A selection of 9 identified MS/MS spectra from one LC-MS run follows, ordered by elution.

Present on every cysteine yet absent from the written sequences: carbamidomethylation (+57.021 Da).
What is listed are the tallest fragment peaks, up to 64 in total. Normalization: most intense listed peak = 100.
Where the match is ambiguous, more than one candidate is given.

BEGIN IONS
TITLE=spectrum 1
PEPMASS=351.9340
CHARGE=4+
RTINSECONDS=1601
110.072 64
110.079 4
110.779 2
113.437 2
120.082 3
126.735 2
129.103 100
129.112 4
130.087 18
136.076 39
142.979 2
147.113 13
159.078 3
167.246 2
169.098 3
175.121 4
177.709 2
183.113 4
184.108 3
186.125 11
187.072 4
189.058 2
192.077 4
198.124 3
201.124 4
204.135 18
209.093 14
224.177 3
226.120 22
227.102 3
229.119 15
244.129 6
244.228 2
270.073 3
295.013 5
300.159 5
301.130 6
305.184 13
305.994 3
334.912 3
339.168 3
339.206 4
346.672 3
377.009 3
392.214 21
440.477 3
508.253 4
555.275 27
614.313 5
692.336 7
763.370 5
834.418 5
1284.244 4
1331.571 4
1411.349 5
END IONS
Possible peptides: {"VDKLN(deam)AAHYSTGK": "99%"}
Annotated peaks:
147.113 → y(1)
204.135 → y(2)
305.184 → y(3)
392.214 → y(4)
555.275 → y(5)
692.336 → y(6)
346.672 → y(6)^2
763.370 → y(7)
834.418 → y(8)
129.103 → y(1)-H2O
130.087 → y(1)-NH3
186.125 → y(2)-H2O
159.078 → TG internal
187.072 → N(deam)A internal
201.124 → LN(deam)-CO internal
229.119 → LN(deam) internal
244.129 → DK internal
301.130 → HY internal
110.072 → imm H
136.076 → imm Y

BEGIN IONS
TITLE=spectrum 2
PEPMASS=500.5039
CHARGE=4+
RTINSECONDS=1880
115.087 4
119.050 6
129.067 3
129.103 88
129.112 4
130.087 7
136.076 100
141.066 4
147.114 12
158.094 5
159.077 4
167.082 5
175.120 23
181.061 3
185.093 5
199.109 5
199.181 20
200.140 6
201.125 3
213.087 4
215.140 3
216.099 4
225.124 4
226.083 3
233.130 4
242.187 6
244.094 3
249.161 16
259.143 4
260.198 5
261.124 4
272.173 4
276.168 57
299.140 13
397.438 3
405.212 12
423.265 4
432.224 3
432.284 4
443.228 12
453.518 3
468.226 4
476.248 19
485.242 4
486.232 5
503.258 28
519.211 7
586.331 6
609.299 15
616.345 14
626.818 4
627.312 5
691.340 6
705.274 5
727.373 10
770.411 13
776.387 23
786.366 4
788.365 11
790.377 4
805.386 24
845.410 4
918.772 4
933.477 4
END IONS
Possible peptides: {"AKQDPSYYLKNTNAETR": "99%"}
Annotated peaks:
175.120 → y(1)
276.168 → y(2)
405.212 → y(3)
476.248 → y(4)
691.340 → y(6)
805.386 → y(7)
933.477 → y(8)
200.140 → b(2)
443.228 → b(4)
627.312 → b(6)
790.377 → b(7)
158.094 → y(1)-NH3
259.143 → y(2)-NH3
788.365 → y(7)-NH3
609.299 → b(6)-H2O
167.082 → PS-H2O internal
185.093 → PS internal
213.087 → DP internal
216.099 → NT internal
242.187 → LK internal
244.094 → QD internal
136.076 → imm Y

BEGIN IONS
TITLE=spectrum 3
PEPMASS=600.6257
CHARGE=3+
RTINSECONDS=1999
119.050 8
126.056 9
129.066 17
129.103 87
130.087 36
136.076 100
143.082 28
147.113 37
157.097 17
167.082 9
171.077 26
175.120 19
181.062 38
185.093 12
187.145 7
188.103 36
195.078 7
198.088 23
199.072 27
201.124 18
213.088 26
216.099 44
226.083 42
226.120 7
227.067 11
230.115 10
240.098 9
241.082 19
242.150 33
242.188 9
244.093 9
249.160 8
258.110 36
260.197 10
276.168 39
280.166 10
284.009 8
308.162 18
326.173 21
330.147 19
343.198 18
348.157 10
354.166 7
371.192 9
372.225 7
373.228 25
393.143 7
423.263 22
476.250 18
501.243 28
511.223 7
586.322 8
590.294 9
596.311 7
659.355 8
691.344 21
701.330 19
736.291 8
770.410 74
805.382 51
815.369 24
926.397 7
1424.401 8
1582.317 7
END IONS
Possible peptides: {"QDPSYYLKNTNAETR": "99%"}
Annotated peaks:
175.120 → y(1)
276.168 → y(2)
476.250 → y(4)
590.294 → y(5)
691.344 → y(6)
805.382 → y(7)
244.093 → b(2)
230.115 → y(4)-NH3^2
596.311 → y(10)-H2O^2
226.083 → b(2)-H2O
227.067 → b(2)-NH3
736.291 → b(6)-H2O
216.099 → a(2)
330.147 → PSY-H2O internal
348.157 → PSY internal
511.223 → PSYY internal
136.076 → imm Y

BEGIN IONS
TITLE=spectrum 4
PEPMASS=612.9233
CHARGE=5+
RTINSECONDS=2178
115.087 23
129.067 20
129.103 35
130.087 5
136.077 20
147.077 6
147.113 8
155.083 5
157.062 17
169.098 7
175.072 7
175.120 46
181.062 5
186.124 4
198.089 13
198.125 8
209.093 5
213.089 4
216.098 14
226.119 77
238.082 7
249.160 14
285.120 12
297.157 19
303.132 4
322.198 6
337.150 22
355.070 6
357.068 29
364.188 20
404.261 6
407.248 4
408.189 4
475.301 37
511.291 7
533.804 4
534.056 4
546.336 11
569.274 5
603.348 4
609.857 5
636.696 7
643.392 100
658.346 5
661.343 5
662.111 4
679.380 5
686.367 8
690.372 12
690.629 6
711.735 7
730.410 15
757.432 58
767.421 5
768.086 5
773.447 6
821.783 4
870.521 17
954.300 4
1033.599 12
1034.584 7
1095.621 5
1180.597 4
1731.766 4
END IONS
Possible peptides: {"SSQPQAGSQGPQTFRQGVGKYINPAATKR at M+1": "90%"}
Annotated peaks:
175.120 → y(1)
404.261 → y(3)
475.301 → y(4)
546.336 → y(5)
643.392 → y(6)
322.198 → y(6)^2
757.432 → y(7)
870.521 → y(8)
1033.599 → y(9)
609.857 → y(11)^2
730.410 → y(20)^3
175.072 → b(2)
303.132 → b(3)
679.380 → y(13)-NH3^2
157.062 → b(2)-H2O
285.120 → b(3)-H2O
147.077 → a(2)
129.067 → AG internal
155.083 → GP internal
169.098 → PA internal
186.124 → GK internal
198.089 → SQ-H2O internal
198.125 → QP-CO internal
216.098 → SQ internal
226.119 → QP internal
297.157 → PQA internal
569.274 → PQAGSQ internal
136.077 → imm Y

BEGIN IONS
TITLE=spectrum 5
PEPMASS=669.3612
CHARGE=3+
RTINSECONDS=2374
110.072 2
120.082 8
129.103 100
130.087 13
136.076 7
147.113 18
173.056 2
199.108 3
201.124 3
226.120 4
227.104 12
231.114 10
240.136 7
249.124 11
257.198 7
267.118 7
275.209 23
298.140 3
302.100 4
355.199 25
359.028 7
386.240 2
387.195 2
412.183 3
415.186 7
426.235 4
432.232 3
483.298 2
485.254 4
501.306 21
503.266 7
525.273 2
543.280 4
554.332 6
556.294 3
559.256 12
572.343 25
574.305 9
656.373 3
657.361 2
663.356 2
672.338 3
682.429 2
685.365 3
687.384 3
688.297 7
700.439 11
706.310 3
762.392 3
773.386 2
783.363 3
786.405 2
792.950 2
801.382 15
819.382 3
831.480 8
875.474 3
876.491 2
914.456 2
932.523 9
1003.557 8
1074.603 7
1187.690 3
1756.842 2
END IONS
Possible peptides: {"EFKGDEILAATMKAPEKK": "99%"}
Annotated peaks:
147.113 → y(1)
275.209 → y(2)
501.306 → y(4)
572.343 → y(5)
700.439 → y(6)
831.480 → y(7)
932.523 → y(8)
1003.557 → y(9)
1074.603 → y(10)
1187.690 → y(11)
706.310 → b(6)
129.103 → y(1)-H2O
130.087 → y(1)-NH3
257.198 → y(2)-H2O
386.240 → y(3)-H2O
483.298 → y(4)-H2O
554.332 → y(5)-H2O
682.429 → y(6)-H2O
559.256 → b(5)-H2O
688.297 → b(6)-H2O
801.382 → b(7)-H2O
249.124 → a(2)
663.356 → precursor-H2O^3
173.056 → GD internal
199.108 → PE-CO internal
227.104 → PE internal
298.140 → APE internal
302.100 → GDE internal
355.199 → PEK internal
415.186 → GDEI internal
426.235 → KAPE internal
432.232 → ATMK internal
120.082 → imm F

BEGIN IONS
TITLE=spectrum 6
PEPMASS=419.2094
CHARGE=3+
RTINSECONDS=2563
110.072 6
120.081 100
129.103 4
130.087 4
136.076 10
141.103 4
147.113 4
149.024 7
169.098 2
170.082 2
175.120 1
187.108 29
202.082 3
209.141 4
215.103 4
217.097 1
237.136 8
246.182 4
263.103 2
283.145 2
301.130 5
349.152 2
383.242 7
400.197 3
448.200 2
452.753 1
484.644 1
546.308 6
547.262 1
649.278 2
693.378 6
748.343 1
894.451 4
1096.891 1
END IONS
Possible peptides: {"FN(deam)VSNFYHVK": "99%"}
Annotated peaks:
147.113 → y(1)
246.182 → y(2)
383.242 → y(3)
546.308 → y(4)
693.378 → y(5)
894.451 → y(7)
263.103 → b(2)
129.103 → y(1)-H2O
130.087 → y(1)-NH3
169.098 → VS-H2O internal
187.108 → VS internal
202.082 → SN internal
209.141 → HV-CO internal
215.103 → N(deam)V internal
237.136 → HV internal
301.130 → YH internal
349.152 → SNF internal
400.197 → YHV internal
448.200 → FYH internal
110.072 → imm H
120.081 → imm F
136.076 → imm Y

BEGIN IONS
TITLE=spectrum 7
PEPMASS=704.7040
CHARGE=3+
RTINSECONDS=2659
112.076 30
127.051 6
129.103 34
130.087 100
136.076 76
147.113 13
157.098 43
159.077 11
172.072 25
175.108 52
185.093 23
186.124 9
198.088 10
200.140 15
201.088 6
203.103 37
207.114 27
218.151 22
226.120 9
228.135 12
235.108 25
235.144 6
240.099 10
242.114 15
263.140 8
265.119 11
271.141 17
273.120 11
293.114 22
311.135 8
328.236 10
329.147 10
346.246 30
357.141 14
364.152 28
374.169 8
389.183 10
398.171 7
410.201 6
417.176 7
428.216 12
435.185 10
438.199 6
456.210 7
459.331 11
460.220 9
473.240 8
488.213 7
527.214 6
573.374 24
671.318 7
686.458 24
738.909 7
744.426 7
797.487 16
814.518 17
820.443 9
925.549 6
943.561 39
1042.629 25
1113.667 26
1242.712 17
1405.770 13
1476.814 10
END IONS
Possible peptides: {"TTGNVYAYEAVEQLNIKAK": "99%"}
Annotated peaks:
147.113 → y(1)
218.151 → y(2)
346.246 → y(3)
459.331 → y(4)
573.374 → y(5)
686.458 → y(6)
814.518 → y(7)
943.561 → y(8)
1042.629 → y(9)
1113.667 → y(10)
1242.712 → y(11)
1405.770 → y(12)
1476.814 → y(13)
738.909 → y(13)^2
820.443 → y(14)^2
203.103 → b(2)
374.169 → b(4)
473.240 → b(5)
129.103 → y(1)-H2O
130.087 → y(1)-NH3
200.140 → y(2)-H2O
328.236 → y(3)-H2O
797.487 → y(7)-NH3
925.549 → y(8)-H2O
185.093 → b(2)-H2O
242.114 → b(3)-H2O
357.141 → b(4)-NH3
456.210 → b(5)-NH3
175.108 → a(2)
159.077 → TG internal
172.072 → GN internal
201.088 → EA internal
207.114 → YA-CO internal
228.135 → LN internal
235.108 → YA internal
235.144 → VY-CO internal
263.140 → VY internal
265.119 → YE-CO internal
271.141 → GNV internal
273.120 → TGN internal
293.114 → YE internal
364.152 → AYE internal
398.171 → YAY internal
428.216 → AVEQ internal
527.214 → YAYE internal
136.076 → imm Y

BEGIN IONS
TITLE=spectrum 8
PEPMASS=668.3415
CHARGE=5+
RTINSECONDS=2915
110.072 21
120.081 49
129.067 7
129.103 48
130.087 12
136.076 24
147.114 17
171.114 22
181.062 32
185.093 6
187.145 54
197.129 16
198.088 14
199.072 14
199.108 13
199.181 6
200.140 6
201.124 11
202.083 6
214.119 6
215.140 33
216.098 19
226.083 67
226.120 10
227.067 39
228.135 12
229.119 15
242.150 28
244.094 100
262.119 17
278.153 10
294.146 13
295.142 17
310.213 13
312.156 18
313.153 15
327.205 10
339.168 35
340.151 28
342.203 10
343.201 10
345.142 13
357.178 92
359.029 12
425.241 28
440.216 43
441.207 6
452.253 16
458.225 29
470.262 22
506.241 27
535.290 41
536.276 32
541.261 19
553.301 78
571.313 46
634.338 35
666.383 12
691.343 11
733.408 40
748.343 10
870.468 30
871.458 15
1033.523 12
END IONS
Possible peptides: {"QDIITLQDPTNLDKFNVSNFYHVKNNMK at M+1": "90%"}
Annotated peaks:
147.114 → y(1)
278.153 → y(2)
506.241 → y(4)
634.338 → y(5)
733.408 → y(6)
870.468 → y(7)
1033.523 → y(8)
691.343 → y(11)^2
244.094 → b(2)
357.178 → b(3)
470.262 → b(4)
571.313 → b(5)
129.103 → y(1)-H2O
130.087 → y(1)-NH3
226.083 → b(2)-H2O
227.067 → b(2)-NH3
339.168 → b(3)-H2O
340.151 → b(3)-NH3
452.253 → b(4)-H2O
553.301 → b(5)-H2O
666.383 → b(6)-H2O
216.098 → a(2)
171.114 → PT-CO internal
187.145 → IT-CO internal
197.129 → IT-H2O internal
199.108 → PT internal
200.140 → NL-CO internal
201.124 → DI-CO internal
202.083 → SN internal
214.119 → NV internal
215.140 → IT internal
228.135 → NL internal
229.119 → DI internal
242.150 → LQ internal
262.119 → FN internal
295.142 → PTN-H2O internal
313.153 → PTN internal
342.203 → DII internal
343.201 → TLQ internal
458.225 → TLQD internal
541.261 → PTNLD internal
110.072 → imm H
120.081 → imm F
136.076 → imm Y

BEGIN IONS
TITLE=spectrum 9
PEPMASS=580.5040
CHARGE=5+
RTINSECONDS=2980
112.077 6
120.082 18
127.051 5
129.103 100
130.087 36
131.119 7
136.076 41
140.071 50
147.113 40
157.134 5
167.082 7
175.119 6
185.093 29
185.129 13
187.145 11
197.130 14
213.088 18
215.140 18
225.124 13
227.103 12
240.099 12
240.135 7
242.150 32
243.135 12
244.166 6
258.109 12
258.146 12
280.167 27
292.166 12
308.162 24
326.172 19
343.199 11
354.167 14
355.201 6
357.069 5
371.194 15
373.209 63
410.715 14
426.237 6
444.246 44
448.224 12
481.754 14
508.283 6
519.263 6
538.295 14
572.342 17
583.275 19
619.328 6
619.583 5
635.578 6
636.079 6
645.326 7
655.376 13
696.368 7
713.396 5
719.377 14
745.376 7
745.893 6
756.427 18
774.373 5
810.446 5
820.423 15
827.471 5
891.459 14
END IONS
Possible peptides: {"ETLQELYKEFKGDEILAATM(ox)KAPEK": "90%"}
Annotated peaks:
147.113 → y(1)
373.209 → y(3)
444.246 → y(4)
572.342 → y(5)
719.377 → y(6)
820.423 → y(7)
410.715 → y(7)^2
891.459 → y(8)
481.754 → y(9)^2
538.295 → y(10)^2
745.376 → y(14)^2
129.103 → y(1)-H2O
130.087 → y(1)-NH3
258.146 → y(2)-H2O
355.201 → y(3)-H2O
426.237 → y(4)-H2O
655.376 → y(6)-CH4SO
756.427 → y(7)-CH4SO
213.088 → b(2)-H2O
326.172 → b(3)-H2O
583.275 → b(5)-H2O
157.134 → LA-CO internal
185.129 → LA internal
187.145 → TL-CO internal
197.130 → TL-H2O internal
215.140 → TL internal
225.124 → EL-H2O internal
227.103 → PE internal
240.099 → QE-H2O internal
242.150 → LQ internal
243.135 → EL internal
258.109 → QE internal
292.166 → YK internal
343.199 → TLQ internal
371.194 → LQE internal
448.224 → ATM(ox)K internal
120.082 → imm F
136.076 → imm Y

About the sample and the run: Sample origin: Homo sapiens. Cleavage enzyme: trypsin. Dissociation method: HCD.